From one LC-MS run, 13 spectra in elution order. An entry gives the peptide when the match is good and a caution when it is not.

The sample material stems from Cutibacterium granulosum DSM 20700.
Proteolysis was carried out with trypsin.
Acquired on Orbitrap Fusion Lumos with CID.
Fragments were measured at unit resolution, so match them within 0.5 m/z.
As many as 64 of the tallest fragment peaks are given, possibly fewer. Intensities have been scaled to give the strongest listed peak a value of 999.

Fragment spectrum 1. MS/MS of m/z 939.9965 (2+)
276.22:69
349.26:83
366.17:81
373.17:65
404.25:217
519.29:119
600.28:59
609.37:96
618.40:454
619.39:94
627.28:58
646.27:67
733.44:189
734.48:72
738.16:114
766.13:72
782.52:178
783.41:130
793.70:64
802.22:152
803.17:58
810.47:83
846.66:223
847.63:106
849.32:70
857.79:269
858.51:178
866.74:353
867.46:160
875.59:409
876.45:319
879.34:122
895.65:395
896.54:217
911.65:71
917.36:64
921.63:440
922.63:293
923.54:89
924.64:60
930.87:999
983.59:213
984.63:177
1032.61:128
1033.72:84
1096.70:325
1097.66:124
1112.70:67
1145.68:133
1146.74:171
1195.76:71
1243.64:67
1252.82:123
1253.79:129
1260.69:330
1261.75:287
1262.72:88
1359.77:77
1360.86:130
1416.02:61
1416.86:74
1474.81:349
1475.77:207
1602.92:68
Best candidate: KGYNYGVIHLDVDKEK as its M+1 isotope 0.98
Elemental formula: C85H132N22O26
From protein: 30S ribosomal protein S30 (H641_02287, U1FF52)
Matched peaks:
y2	276.22
b3	349.26
y3	404.25
y4	519.29
y5-H2O	600.28
b5-NH3	609.37
y5	618.40
y5 13C	619.39
y6	733.44
y6 13C	734.48
b13++	738.16
b7	782.52
b14++	802.22
y7	846.66
y7 13C	847.63
b15++ or y15-H2O++	866.74
y15++	875.59
b8	895.65
b8 13C	896.54
precursor-H2O++	930.87
y8	983.59
b9	1032.61
b9 13C	1033.72
y9	1096.70
y9 13C	1097.66
b10	1145.68
y10	1195.76
b11-NH3	1243.64
y11	1252.82
b11	1260.69
b11 13C	1261.75
b12	1359.77
y12	1416.02
b13	1474.81
b13 13C	1475.77
b14	1602.92

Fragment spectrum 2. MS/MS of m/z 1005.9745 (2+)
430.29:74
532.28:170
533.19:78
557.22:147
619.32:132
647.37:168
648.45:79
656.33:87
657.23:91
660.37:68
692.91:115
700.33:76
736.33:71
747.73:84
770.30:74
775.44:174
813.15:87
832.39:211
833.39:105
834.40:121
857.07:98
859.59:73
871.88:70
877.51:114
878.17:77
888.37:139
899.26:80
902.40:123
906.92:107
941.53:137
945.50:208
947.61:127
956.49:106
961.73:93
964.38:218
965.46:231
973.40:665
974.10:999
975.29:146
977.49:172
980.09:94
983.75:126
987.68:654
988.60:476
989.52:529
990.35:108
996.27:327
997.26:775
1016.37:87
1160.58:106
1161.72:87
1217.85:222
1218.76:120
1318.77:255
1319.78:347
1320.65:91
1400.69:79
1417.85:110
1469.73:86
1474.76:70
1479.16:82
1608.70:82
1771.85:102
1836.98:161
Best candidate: EQ[Deamidated]SM[Oxidation]TVTGGSALGKDEIDR 0.90
Elemental formula: C80H135N23O35S
From protein: Chaperone protein DnaK (dnaK, U1FCX6)
Matched peaks:
y4	532.28
y4 13C	533.19
y5	647.37
y5 13C	648.45
y14-H2O++	700.33
y6	775.44
y7	832.39
b8-NH3	834.40
y18++	941.53
y8	945.50
b10-H2O	977.49
precursor-H2O++	997.26
y9	1016.37
y11	1160.58
y11 13C	1161.72
y12	1217.85
y12 13C	1218.76
y13	1318.77
y14-NH3	1400.69
y14	1417.85
b16	1608.70
b18	1836.98

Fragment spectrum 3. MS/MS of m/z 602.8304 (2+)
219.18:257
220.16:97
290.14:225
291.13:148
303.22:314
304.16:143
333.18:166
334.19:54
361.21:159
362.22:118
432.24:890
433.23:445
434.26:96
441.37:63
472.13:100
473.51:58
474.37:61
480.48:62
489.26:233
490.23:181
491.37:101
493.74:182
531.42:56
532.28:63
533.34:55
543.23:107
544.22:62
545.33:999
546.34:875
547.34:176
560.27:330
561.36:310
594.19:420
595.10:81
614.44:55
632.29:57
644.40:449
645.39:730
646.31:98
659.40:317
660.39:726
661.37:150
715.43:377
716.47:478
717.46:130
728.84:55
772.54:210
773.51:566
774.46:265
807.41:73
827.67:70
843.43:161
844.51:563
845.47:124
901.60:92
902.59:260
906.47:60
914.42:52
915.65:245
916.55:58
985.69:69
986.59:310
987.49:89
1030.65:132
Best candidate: FAAAQAVIEQR as its M+1 isotope 0.55; or FAAAQ[Deamidated]AVIEQR 0.40
Matched peaks, taking the likeliest candidate:
b2	219.18
b3	290.14
y2	303.22
a4	333.18
b4	361.21
y3	432.24
b5	489.26
a6	532.28
b6-NH3	543.23
y4	545.33
b6	560.27
y5	644.40
b7	659.40
y6	715.43
b8	772.54
y7	843.43
b9	901.60
y8	914.42
y9	985.69

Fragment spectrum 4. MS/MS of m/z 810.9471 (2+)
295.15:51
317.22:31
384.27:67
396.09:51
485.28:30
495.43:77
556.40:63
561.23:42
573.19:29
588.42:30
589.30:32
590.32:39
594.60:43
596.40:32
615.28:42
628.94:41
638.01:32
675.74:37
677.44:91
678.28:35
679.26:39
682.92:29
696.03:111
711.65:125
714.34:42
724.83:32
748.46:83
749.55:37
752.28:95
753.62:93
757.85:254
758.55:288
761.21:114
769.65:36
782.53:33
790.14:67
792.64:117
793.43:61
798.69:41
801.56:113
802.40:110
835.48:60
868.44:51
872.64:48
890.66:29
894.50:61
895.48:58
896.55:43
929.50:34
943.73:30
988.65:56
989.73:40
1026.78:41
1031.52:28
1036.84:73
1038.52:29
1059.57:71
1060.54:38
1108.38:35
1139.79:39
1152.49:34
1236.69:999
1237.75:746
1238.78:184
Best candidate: VVGKPIMFASSGEGLK as its M+1 isotope 0.99
Elemental formula: C73H122N18O21S
From protein: Signal recognition particle protein (ffh, U1F8Y4)
Matched peaks:
y3	317.22
b4	384.27
y5-H2O	485.28
y6	590.32
b6	594.60
y7	677.44
y7 13C	678.28
y13++	682.92
y14++	711.65
y8	748.46
y8 13C	749.55
y15++	761.21
precursor-H2O++	801.56
b8	872.64
b9	943.73
y12	1236.69
y12 13C	1237.75

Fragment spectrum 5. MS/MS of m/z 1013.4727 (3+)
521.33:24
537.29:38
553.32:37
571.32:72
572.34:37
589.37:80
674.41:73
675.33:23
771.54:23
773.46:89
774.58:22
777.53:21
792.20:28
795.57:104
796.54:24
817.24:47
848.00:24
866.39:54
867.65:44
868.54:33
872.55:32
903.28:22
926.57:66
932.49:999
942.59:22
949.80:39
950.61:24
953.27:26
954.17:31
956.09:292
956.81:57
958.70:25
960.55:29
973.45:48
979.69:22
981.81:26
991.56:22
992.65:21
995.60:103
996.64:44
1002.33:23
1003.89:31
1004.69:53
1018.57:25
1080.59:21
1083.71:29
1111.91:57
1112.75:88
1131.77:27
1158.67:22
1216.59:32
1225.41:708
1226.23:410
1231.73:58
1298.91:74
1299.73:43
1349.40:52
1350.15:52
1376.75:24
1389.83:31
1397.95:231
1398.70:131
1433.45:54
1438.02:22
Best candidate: TAAPTFPEGMEHWSSSYGQTVVHYAQR as its M+1 isotope 0.98
Elemental formula: C135H193N37O42S
From protein: RNA methyltransferase, RsmD family protein (H641_08410, U1GAU0)
Matched peaks:
y4	537.29
b6	589.37
y5	674.41
y5 13C	675.33
y6	773.46
y6 13C	774.58
y24+++	932.49
y25+++	956.09
y8	973.45
y10	1158.67
y21++	1225.41
y23++	1349.40
y24++	1397.95
y25++	1433.45

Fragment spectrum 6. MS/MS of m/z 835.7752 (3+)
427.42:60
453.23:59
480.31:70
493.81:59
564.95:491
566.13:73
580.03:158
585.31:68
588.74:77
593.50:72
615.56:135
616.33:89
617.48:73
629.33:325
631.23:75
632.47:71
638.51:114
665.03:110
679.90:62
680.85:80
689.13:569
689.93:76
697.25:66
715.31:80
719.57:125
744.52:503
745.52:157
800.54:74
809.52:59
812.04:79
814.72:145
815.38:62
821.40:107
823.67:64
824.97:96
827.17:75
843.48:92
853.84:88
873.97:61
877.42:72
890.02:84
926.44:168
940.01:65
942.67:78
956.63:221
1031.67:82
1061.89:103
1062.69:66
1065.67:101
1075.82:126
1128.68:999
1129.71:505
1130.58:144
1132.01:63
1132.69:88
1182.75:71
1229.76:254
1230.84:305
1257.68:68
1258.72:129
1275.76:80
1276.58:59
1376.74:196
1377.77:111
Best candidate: RYDAELEVVTVTPPLPAGATGGYK as its M+1 isotope 0.90
Elemental formula: C113H178N28O36
Matched peaks:
y12++	564.95
y13++	615.56
b11++	638.51
y14++	665.03
b12++	689.13
y17++	814.72
y9	821.40
b7	877.42
b17++ or y19-H2O++	926.44
y11	1031.67
b9	1075.82
y12	1128.68
y12 13C	1129.71
y13	1229.76
b11-H2O	1257.68
b11-NH3	1258.72
b11	1275.76
b11 13C	1276.58
b12	1376.74
b12 13C	1377.77

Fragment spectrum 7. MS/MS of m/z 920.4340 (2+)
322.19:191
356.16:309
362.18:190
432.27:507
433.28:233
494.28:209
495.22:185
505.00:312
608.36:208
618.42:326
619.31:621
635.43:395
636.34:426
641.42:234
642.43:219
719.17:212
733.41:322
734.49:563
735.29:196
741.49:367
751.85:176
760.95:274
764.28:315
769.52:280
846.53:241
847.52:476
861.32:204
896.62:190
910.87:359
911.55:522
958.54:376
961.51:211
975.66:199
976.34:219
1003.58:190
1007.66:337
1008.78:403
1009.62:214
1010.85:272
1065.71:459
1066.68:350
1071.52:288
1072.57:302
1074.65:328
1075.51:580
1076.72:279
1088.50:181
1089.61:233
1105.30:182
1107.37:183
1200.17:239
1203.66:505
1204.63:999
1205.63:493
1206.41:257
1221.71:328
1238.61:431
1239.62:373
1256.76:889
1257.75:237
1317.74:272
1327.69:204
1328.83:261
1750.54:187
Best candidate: YGDWLENN[Deamidated]IDWAVSR as its M+1 isotope 0.70; or YGDWLENNIDWAVSR as its M+2 isotope 0.15
From protein: Isoleucine--tRNA ligase (ileS, A0A9X5LTS6)
Matched peaks, taking the likeliest candidate:
y4	432.27
a4	494.28
y5	618.42
b5	635.43
y6	733.41
b6	764.28
y7	846.53
b7-NH3	861.32
precursor-H2O++	910.87
y8	961.51
b8-NH3	976.34
y9	1075.51
b9-H2O	1088.50
b9-NH3	1089.61
y10	1204.63
y10 13C	1205.63
b10	1221.71
y11	1317.74

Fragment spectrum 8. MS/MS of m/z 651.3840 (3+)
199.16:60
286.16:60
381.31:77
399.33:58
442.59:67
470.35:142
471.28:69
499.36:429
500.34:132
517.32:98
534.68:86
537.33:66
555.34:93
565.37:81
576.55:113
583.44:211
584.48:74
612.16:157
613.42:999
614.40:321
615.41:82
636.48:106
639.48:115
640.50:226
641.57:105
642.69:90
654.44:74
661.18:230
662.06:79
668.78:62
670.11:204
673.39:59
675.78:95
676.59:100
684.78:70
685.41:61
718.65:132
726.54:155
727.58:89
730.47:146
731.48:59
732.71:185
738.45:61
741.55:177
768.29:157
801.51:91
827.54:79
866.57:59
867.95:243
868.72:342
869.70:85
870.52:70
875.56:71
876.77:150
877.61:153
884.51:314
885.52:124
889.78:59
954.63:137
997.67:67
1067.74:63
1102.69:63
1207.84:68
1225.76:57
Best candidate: VVSLALASNVLGTINPVQR as its M+1 isotope 0.99
Elemental formula: C86H151N25O26
Matched peaks:
b2	199.16
b4-H2O	381.31
b4	399.33
b5	470.35
y4	499.36
y4 13C	500.34
b11++	534.68
b6-H2O	565.37
b6	583.44
b6 13C	584.48
y5	613.42
y5 13C	614.40
b7-H2O	636.48
y12-H2O++	640.50
b7	654.44
b14-H2O++	661.18
b14++	670.11
y6	726.54
y6 13C	727.58
y14-H2O++	732.71
b8	741.55
y7	827.54
y8-H2O	866.57
y8	884.51
y8 13C	885.52
b10	954.63
y9	997.67
b11	1067.74
b13-H2O	1207.84
b13	1225.76

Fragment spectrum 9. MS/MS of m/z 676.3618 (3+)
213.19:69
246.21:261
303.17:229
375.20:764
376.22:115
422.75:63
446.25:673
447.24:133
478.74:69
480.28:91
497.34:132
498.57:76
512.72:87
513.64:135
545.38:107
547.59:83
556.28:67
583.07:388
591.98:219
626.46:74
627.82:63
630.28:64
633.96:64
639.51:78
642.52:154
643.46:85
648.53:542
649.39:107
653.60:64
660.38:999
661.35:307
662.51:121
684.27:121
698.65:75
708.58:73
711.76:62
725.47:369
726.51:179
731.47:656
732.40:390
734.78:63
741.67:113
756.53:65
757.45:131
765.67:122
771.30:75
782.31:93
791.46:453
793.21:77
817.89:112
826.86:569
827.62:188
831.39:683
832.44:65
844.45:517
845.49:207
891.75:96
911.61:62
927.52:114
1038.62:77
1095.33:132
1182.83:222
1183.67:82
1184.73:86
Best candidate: QVLGVEVPMASAIADVAEAR as its M+1 isotope 0.98
Elemental formula: C87H148N24O29S
Matched peaks:
y2	246.21
y3	375.20
y3 13C	376.22
y8++	422.75
y4	446.25
y4 13C	447.24
b5-NH3	480.28
b5	497.34
b10++	512.72
y5	545.38
b11-H2O++	547.59
b11++	556.28
b12-H2O++	583.07
b12++	591.98
b6	626.46
b13-H2O++	639.51
y13-H2O++	642.52
b13++	648.53
y6	660.38
y6 13C	661.35
b14++	684.27
b7	725.47
b7 13C	726.51
y7	731.47
y7 13C	732.40
b15++	741.67
y15-H2O++	756.53
y15++	765.67
b17++	826.86
y8	844.45
y8 13C	845.49

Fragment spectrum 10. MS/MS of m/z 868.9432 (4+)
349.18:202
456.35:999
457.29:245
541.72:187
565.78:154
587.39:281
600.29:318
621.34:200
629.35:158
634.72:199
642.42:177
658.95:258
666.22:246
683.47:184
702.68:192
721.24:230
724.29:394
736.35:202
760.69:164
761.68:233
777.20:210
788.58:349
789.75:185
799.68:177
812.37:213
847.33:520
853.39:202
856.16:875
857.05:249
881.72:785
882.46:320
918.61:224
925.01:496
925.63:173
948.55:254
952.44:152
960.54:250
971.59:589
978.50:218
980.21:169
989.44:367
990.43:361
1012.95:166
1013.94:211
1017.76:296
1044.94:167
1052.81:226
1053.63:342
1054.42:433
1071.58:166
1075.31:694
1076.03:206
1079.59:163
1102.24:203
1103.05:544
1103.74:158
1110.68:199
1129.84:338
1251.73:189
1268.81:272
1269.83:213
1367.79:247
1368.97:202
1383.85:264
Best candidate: VITFIDELHTVVGAGASGEGAMDAGNMLKPMLAR as its M+1 isotope 0.90
Elemental formula: C150H247N41O47S3
From protein: Chaperone protein ClpB (clpB, U1FBN0)
Matched peaks:
y10++	565.78
y5	587.39
y12++	658.95
y21+++	683.47
y22+++	702.68
y13++	724.29
b15++	777.20
y15++	788.58
b16++	812.37
b17++	856.16
y17++	881.72
y18++	925.01
y19++	960.54
y20++	989.44
b21++	1012.95
b11	1268.81
b11 13C	1269.83
b12	1367.79
b12 13C	1368.97

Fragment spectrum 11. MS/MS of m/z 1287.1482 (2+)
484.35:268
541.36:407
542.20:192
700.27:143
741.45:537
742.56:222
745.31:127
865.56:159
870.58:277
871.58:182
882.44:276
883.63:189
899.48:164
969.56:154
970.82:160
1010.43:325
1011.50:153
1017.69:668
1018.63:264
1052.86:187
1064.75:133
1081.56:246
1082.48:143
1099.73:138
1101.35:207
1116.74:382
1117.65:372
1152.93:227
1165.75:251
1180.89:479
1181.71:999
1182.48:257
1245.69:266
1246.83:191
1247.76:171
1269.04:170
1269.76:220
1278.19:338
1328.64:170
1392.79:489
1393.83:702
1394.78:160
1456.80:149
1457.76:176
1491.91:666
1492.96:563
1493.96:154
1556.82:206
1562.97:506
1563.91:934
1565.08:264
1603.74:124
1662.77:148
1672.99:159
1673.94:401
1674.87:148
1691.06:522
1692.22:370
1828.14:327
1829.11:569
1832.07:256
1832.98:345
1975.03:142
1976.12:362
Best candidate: NPGEAEFHQAVFEVFESLGPVLR as its M+1 isotope 0.40; or N[Deamidated]PGEAEFHQAVFEVFESLGPVLR 0.35; or NPGEAEFHQ[Deamidated]AVFEVFESLGPVLR 0.20
Matched peaks, taking the likeliest candidate:
y4	484.35
y5	541.36
y5 13C	542.20
y7	741.45
y7 13C	742.56
b7	745.31
b8-NH3	865.56
y8	870.58
y8 13C	871.58
b8	882.44
b8 13C	883.63
b9	1010.43
b9 13C	1011.50
y9	1017.69
y9 13C	1018.63
y18++	1052.86
b10	1081.56
b10 13C	1082.48
y10-NH3	1099.73
y10	1116.74
y20++	1152.93
y11	1245.69
y11 13C	1246.83
y12	1392.79
b13	1456.80
y13	1491.91
y13 13C	1492.96
y14	1562.97
y15-H2O	1672.99
y15-NH3	1673.94
y15-NH3 13C	1674.87
y15	1691.06
y15 13C	1692.22
y16	1828.14
y17	1975.03

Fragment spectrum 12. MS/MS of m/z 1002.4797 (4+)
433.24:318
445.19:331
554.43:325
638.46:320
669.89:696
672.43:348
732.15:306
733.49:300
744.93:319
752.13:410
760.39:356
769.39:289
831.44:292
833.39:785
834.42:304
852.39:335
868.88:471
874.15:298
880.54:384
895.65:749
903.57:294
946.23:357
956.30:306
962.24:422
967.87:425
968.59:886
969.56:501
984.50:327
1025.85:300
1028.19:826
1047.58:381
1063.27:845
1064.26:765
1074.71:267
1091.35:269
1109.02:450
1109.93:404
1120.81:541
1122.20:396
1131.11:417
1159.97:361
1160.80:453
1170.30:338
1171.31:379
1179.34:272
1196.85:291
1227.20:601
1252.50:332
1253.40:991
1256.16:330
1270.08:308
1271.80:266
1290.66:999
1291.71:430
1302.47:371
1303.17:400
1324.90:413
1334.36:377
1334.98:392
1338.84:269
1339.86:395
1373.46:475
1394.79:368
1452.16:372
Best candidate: TVLTSGLETSDGEIVDATYMSVAELDDFYAHTLDQAK as its M+1 isotope 0.85
Elemental formula: C174H269N41O65S
From protein: Isocitrate dehydrogenase [NADP] (H641_08677, U1EUH2)
Matched peaks:
b7	672.43
b18++	895.65
y19++	1109.02
y20++	1159.97
b23++	1171.31
y22++	1252.50
b13	1290.66
b13 13C	1291.71
y23++ or y36+++	1302.47
y26++	1452.16

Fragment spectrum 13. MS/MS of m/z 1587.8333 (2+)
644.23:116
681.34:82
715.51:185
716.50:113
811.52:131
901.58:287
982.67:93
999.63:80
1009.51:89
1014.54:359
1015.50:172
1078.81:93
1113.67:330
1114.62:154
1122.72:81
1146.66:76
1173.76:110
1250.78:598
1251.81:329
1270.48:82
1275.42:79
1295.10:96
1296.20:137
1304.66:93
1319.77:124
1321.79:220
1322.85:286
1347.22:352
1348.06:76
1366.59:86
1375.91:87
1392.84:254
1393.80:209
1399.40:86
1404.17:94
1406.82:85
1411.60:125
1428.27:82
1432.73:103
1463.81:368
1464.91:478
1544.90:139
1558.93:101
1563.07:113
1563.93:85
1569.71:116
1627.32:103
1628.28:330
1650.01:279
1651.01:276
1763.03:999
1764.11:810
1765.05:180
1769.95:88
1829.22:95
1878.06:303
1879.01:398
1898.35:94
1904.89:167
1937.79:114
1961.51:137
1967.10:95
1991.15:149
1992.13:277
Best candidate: GVANQDLTAELALDLSVAAAHVLGEAGAFGHR as its M+1 isotope 0.99
Elemental formula: C138H221N41O45
From protein: Phosphoglucosamine mutase (glmM, U1F6J0)
Matched peaks:
b7-NH3	681.34
y7	715.51
y7 13C	716.50
y9	901.58
b10-NH3	982.67
b10	999.63
y10	1014.54
y10 13C	1015.50
y11	1113.67
y11 13C	1114.62
y12	1250.78
y12 13C	1251.81
y13-NH3	1304.66
y13	1321.79
y14	1392.84
y15	1463.81
y29-H2O++	1464.91
y16-H2O	1544.90
y31++	1558.93
y16	1563.07
y16 13C	1563.93
y17	1650.01
y17 13C	1651.01
y18	1763.03
y18 13C	1764.11
y19	1878.06
y19 13C	1879.01
y20	1991.15